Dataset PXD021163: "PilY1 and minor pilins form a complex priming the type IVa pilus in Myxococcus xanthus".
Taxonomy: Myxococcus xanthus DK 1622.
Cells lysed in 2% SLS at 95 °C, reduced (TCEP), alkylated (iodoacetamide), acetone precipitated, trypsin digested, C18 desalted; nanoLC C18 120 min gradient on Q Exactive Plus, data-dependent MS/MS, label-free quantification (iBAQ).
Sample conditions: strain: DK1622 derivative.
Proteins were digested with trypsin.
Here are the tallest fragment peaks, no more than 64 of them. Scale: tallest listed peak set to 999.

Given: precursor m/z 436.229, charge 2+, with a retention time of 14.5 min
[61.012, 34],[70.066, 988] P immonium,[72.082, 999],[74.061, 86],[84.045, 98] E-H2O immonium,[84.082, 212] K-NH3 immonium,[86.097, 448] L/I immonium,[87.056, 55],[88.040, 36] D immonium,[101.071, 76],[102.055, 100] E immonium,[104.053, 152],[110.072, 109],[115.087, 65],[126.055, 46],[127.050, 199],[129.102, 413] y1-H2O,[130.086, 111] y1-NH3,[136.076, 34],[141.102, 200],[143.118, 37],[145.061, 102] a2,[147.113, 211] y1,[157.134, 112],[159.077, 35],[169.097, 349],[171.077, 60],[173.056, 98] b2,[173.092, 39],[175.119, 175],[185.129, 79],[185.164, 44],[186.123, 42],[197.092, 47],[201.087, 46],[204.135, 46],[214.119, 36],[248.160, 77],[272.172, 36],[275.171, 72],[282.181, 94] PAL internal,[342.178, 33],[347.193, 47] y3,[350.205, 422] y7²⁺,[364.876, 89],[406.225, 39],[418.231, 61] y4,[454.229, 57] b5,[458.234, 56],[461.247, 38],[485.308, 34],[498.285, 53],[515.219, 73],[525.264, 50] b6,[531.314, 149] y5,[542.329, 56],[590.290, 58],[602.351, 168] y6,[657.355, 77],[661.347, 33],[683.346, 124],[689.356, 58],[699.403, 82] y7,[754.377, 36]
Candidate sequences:
  GDPALAAEK (0.99)
Monoisotopic mass: 870.4447 Da
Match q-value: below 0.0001